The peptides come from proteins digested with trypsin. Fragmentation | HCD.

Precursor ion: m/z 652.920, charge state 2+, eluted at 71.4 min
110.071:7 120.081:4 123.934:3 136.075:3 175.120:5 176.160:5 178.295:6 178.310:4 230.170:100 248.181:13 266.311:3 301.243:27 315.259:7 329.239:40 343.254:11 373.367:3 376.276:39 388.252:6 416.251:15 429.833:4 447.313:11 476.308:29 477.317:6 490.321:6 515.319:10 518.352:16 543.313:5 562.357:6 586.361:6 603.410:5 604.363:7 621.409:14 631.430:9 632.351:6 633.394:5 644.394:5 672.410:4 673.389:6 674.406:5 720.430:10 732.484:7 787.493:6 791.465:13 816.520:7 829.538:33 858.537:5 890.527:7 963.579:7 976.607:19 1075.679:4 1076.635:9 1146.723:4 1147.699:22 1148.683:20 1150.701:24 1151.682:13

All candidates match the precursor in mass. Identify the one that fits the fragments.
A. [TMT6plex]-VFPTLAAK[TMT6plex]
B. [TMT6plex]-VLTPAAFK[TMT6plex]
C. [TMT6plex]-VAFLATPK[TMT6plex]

Answer: A, [TMT6plex]-VFPTLAAK[TMT6plex]. The b and y ion matches total 12 for A, 3 for B and 3 for C.

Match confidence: 99%
Assigned peaks: immonium F = 120.081, cleaved tag = 230.170, a1 = 301.243, b1 = 329.239, y1 = 376.276, y2 = 447.313, b2 = 476.308, y3 = 518.352, y4 = 631.430, b4 = 674.406, y5 = 732.484, b5 = 787.493, y6 = 829.538, b6 = 858.537, y7 = 976.607